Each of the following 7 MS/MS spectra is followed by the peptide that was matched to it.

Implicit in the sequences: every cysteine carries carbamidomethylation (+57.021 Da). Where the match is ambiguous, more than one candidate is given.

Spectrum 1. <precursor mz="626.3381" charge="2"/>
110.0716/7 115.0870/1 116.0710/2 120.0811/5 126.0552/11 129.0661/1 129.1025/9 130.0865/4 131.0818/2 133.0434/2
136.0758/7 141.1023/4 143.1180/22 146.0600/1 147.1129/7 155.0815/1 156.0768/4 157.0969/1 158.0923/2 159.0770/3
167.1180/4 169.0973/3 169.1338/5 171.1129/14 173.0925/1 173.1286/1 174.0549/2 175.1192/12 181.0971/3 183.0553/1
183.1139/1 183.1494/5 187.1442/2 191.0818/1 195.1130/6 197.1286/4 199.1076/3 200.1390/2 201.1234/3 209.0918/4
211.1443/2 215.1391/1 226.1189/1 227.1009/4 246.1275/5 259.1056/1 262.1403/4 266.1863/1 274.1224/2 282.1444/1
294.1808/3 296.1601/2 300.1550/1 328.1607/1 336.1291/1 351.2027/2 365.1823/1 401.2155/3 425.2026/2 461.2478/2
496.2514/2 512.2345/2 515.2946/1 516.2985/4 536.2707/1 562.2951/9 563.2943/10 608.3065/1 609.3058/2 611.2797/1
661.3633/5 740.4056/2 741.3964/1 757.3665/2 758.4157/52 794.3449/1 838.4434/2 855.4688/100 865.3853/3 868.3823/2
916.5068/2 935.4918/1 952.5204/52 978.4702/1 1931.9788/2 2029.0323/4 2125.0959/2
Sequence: GLEPPPVTANTR [0.99]
Mods: none
Monoisotopic mass: 1250.6619 Da
Precursor mass error: -0.2 ppm
Intensity explained: 66%
From protein: ATP synthase mitochondrial F1 complex assembly factor 2 (LOC118273053, A0A9R0D9W9)
Residues the ladder does not order: G1-L2, A9-T11
Assignments: a2 at 143.1180; int(TA-H2O) at 155.0815; y1-NH3 at 158.0923; int(PP-CO) at 167.1180; int(PV-CO) at 169.1338; b2 at 171.1129; int(TA) at 173.0925; int(VT-CO) at 173.1286; y1 at 175.1192; int(VT-H2O) at 183.1139; int(PP) at 195.1130; int(PV) at 197.1286; int(EP-CO) at 199.1076; int(VT) at 201.1234; int(EP-H2O) at 209.0918; int(EP) at 227.1009; b3-H2O at 282.1444; int(PPV) at 294.1808; b3 at 300.1550; y4 at 461.2478; y5 at 562.2951; y6 at 661.3633; y7-H2O at 740.4056; y7-NH3 at 741.3964; y7 at 758.4157; y8-NH3 at 838.4434; y8 at 855.4688; y9-NH3 at 935.4918; y9 at 952.5204

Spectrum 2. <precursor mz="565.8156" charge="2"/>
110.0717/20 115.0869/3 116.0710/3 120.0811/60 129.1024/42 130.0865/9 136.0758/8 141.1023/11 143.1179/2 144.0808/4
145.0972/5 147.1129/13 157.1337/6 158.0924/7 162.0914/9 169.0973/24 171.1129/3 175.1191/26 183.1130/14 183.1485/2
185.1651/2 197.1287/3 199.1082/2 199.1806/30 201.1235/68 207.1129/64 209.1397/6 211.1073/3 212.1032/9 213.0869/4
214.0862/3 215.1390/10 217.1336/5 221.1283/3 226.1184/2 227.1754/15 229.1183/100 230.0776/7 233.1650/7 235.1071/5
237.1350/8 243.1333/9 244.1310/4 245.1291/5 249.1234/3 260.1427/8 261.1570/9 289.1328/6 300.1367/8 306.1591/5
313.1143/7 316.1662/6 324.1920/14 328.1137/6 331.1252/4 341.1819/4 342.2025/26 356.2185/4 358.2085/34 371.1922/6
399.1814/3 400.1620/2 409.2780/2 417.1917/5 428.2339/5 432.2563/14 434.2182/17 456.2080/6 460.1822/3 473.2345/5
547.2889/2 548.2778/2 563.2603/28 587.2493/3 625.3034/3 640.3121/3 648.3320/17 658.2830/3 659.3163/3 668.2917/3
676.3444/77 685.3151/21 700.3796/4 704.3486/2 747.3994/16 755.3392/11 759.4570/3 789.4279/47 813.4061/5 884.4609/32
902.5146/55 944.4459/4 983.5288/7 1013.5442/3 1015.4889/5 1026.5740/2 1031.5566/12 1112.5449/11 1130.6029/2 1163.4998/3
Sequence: VELILEQMR [0.99]
Mods: none
Monoisotopic mass: 1129.6165 Da
Precursor mass error: +0.1 ppm
Intensity explained: 46%
Residues the ladder does not order: none
Assignments: y1-NH3 at 158.0924; y1 at 175.1191; int(LI-CO) at 199.1806; a2 at 201.1235; b2-H2O at 211.1073; int(EL-CO) at 215.1390; int(LI) at 227.1754; b2 at 229.1183; int(EL) at 243.1333; y2-NH3 at 289.1328; y2 at 306.1591; b3-H2O at 324.1920; b3 at 342.2025; int(ELI) at 356.2185; int(LEQ) at 371.1922; y3-NH3 at 417.1917; y3 at 434.2182; y4 at 563.2603; y5-NH3 at 659.3163; y5 at 676.3444; y6 at 789.4279; y7 at 902.5146; y8-H2O at 1013.5442; y8 at 1031.5566

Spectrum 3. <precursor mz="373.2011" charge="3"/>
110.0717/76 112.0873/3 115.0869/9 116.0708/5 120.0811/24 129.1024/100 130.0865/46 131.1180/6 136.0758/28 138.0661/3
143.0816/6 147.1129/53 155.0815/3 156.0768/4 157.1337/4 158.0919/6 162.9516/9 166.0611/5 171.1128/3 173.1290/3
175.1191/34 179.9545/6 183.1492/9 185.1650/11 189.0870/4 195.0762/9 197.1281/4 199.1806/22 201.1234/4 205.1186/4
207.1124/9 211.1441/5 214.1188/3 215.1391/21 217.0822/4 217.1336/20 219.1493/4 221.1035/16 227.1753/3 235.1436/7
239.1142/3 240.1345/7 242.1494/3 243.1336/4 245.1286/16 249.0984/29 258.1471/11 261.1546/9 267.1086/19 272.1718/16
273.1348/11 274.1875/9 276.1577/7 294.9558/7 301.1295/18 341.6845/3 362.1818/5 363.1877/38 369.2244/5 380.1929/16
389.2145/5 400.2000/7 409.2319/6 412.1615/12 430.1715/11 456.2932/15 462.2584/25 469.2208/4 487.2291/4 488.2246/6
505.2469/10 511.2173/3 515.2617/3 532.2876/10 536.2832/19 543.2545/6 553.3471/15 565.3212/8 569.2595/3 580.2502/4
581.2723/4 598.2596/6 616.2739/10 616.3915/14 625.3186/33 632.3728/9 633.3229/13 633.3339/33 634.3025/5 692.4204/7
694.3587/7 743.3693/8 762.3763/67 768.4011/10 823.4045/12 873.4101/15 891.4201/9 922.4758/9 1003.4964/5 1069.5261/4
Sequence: LLEHYVSEK [0.99]
Mods: none
Monoisotopic mass: 1116.5815 Da
Precursor mass error: -0.0 ppm
Intensity explained: 46%
Residues the ladder does not order: none
Assignments: imm. H at 110.0717; y1-H2O at 129.1024; y1-NH3 at 130.0865; imm. Y at 136.0758; y1 at 147.1129; a2 at 199.1806; b2 at 227.1753; y2-H2O at 258.1471; y2 at 276.1577; int(LEH-H2O) at 362.1818; y3 at 363.1877; int(LEH) at 380.1929; int(HYV) at 400.2000; int(EHY-H2O) at 412.1615; int(EHY) at 430.1715; y4 at 462.2584; int(HYVS) at 487.2291; int(LEHY) at 543.2545; y5 at 625.3186; y6 at 762.3763; y7-H2O at 873.4101; y7 at 891.4201

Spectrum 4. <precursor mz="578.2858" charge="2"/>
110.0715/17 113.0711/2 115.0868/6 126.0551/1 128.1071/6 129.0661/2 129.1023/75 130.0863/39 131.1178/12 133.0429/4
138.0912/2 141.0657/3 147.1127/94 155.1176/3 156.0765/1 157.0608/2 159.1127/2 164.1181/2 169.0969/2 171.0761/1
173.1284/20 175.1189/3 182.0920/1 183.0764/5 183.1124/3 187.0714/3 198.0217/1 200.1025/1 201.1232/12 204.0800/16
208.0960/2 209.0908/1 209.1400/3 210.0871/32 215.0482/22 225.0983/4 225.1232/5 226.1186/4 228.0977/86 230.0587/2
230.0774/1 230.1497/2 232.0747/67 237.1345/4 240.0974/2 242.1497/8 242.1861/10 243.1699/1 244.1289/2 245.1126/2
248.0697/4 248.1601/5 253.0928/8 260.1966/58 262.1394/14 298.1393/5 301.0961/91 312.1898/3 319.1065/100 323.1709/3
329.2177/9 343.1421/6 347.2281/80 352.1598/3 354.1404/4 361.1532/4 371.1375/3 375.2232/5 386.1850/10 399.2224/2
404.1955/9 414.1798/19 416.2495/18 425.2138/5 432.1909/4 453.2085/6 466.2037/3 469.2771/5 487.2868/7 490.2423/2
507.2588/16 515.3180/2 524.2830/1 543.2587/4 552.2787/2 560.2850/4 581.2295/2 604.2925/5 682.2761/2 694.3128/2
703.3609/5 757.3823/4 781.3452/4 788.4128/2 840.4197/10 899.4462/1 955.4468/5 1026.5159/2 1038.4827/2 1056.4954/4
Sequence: VTDHVNDLDK [0.99]
Mods: none
Monoisotopic mass: 1154.5568 Da
Precursor mass error: +0.2 ppm
Intensity explained: 29%
Residues the ladder does not order: N6-D7
Assignments: imm. H at 110.0715; y1-H2O at 129.1023; y1-NH3 at 130.0863; y1 at 147.1127; a2 at 173.1284; b2-H2O at 183.1124; b2 at 201.1232; y2-H2O at 244.1289; y2-NH3 at 245.1126; y2 at 262.1394; b3-H2O at 298.1393; int(DHV) at 352.1598; int(TDH) at 354.1404; y3 at 375.2232; a4 at 425.2138; b4 at 453.2085; int(DHVN) at 466.2037; a5 at 524.2830; b5 at 552.2787; y5 at 604.2925; y6 at 703.3609; b7 at 781.3452; y7 at 840.4197; y8 at 955.4468; y9-H2O at 1038.4827; y9 at 1056.4954

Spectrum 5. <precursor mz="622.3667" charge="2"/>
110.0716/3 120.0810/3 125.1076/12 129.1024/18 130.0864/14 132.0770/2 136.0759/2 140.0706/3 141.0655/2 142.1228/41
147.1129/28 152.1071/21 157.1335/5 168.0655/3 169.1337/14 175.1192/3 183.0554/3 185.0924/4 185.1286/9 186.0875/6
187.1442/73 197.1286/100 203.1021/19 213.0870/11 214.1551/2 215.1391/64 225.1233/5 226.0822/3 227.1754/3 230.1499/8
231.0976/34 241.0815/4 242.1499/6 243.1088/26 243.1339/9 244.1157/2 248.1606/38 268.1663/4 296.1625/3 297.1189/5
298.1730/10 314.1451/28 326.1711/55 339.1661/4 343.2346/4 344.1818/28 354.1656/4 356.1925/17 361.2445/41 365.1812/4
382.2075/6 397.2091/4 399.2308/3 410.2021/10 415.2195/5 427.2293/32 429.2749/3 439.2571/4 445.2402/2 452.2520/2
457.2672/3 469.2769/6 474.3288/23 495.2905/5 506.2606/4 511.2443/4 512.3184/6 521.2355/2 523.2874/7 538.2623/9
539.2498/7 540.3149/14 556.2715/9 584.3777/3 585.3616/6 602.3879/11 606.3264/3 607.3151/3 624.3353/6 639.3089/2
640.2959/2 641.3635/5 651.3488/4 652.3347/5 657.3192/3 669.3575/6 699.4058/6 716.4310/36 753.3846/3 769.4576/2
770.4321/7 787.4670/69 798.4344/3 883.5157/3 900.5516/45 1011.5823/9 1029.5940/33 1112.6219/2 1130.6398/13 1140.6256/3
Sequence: LTELANQILTK [0.99]
Mods: none
Monoisotopic mass: 1242.7184 Da
Precursor mass error: +0.4 ppm
Intensity explained: 76%
From protein: CD2 antigen cytoplasmic tail-binding protein 2 homolog (LOC118274300, A0A2H1VR29)
Residues the ladder does not order: none
Assignments: y1-H2O at 129.1024; y1-NH3 at 130.0864; y1 at 147.1129; int(LA-CO) at 157.1335; int(LA) at 185.1286; int(AN) at 186.0875; a2 at 187.1442; b2-H2O at 197.1286; int(TE-CO) at 203.1021; int(TE-H2O) at 213.0870; int(QI-CO) at 214.1551; b2 at 215.1391; int(EL-H2O) at 225.1233; int(IL) at 227.1754; y2-H2O at 230.1499; int(TE) at 231.0976; int(QI) at 242.1499; int(NQ) at 243.1088; int(EL) at 243.1339; y2 at 248.1606; int(ANQ) at 314.1451; b3-H2O at 326.1711; y3-H2O at 343.2346; b3 at 344.1818; int(NQI) at 356.1925; y3 at 361.2445; int(TELA) at 415.2195; int(LANQ) at 427.2293; b4-H2O at 439.2571; b4 at 457.2672; int(NQIL) at 469.2769; y4 at 474.3288; y5-H2O at 584.3777; y5-NH3 at 585.3616; y5 at 602.3879; b6-H2O at 624.3353; y6-NH3 at 699.4058; y6 at 716.4310; b7-NH3 at 753.3846; y7-H2O at 769.4576; y7 at 787.4670; y8 at 900.5516; y9-H2O at 1011.5823; y9 at 1029.5940; y10-H2O at 1112.6219; y10 at 1130.6398

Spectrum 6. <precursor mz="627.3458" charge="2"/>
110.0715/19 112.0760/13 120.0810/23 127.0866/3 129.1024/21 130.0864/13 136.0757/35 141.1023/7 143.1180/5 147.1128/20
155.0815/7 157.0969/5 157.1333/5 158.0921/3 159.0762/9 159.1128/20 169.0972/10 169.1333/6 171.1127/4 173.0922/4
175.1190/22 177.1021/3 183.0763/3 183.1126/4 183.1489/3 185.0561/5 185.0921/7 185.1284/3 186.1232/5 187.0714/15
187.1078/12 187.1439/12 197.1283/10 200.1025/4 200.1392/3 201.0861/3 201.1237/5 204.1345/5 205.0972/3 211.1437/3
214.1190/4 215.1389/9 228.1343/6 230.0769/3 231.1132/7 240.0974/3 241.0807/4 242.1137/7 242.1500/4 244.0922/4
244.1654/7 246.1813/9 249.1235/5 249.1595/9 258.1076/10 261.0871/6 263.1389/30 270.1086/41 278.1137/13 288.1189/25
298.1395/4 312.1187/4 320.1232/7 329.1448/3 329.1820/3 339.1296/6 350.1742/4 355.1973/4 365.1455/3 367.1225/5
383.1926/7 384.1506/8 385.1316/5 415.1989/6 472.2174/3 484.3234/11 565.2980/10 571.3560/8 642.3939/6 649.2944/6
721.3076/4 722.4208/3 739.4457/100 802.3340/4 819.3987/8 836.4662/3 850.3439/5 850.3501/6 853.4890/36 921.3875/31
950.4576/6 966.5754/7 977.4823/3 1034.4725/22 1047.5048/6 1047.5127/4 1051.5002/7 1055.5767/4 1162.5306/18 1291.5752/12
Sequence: DATLNPASPVLR [0.99]
Mods: none
Monoisotopic mass: 1252.6776 Da
Precursor mass error: -0.4 ppm
Intensity explained: 31%
Residues the ladder does not order: D1-A2, P9-L11
Assignments: y1-NH3 at 158.0921; a2 at 159.0762; y1 at 175.1190; b2 at 187.0714; b3-H2O at 270.1086; b3 at 288.1189; int(TLN) at 329.1820; int(ASPV) at 355.1973; b4-H2O at 383.1926; y4 at 484.3234; y5 at 571.3560; y6 at 642.3939; y7-NH3 at 722.4208; y7 at 739.4457; y8-NH3 at 836.4662; y8 at 853.4890; y9 at 966.5754

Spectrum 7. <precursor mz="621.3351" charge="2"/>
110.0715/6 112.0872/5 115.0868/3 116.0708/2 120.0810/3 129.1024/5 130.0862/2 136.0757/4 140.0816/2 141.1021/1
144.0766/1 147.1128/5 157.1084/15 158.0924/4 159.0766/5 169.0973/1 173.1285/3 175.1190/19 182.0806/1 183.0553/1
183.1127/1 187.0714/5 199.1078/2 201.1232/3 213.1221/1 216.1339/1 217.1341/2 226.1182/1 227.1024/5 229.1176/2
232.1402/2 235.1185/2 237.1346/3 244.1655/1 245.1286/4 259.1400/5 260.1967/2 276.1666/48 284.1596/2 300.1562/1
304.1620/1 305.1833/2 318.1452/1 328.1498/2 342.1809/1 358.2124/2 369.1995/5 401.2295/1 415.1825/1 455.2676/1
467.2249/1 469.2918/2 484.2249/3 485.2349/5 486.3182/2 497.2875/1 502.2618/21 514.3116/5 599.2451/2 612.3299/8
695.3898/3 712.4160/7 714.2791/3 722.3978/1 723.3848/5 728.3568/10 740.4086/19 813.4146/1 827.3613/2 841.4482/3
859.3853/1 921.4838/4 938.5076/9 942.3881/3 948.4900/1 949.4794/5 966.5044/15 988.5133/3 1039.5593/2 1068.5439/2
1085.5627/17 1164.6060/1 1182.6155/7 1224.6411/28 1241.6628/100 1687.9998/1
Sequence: RPFLPEPETR [0.99]
Mods: none
Monoisotopic mass: 1240.6564 Da
Precursor mass error: -0.6 ppm
Intensity explained: 71%
Residues the ladder does not order: P5-E6, P7-E8
Assignments: imm. R-NH3 at 112.0872; imm. F at 120.0810; y1-H2O at 157.1084; y1-NH3 at 158.0924; y1 at 175.1190; int(PE-CO) at 199.1078; int(PF-CO) at 217.1341; int(PE) at 227.1024; b2-NH3 at 237.1346; int(PF) at 245.1286; y2-NH3 at 259.1400; y2 at 276.1666; int(PET) at 328.1498; int(PFL) at 358.2124; b3 at 401.2295; int(PFLP) at 455.2676; y4-NH3 at 485.2349; a4 at 486.3182; b4-NH3 at 497.2875; y4 at 502.2618; b4 at 514.3116; precursor-H2O++ at 612.3299; a6 at 712.4160; b6-H2O at 722.3978; b6-NH3 at 723.3848; y6 at 728.3568; b6 at 740.4086; y7 at 841.4482; a8 at 938.5076; b8-H2O at 948.4900; b8-NH3 at 949.4794; b8 at 966.5044; y8 at 988.5133; y9-NH3 at 1068.5439; y9 at 1085.5627; precursor at 1241.6628

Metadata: Organisms in this study: Spodoptera frugiperda and Trichoplusia ni. Digestion protease: trypsin. Fragments with a clear isotope pattern were recalculated as singly charged ions.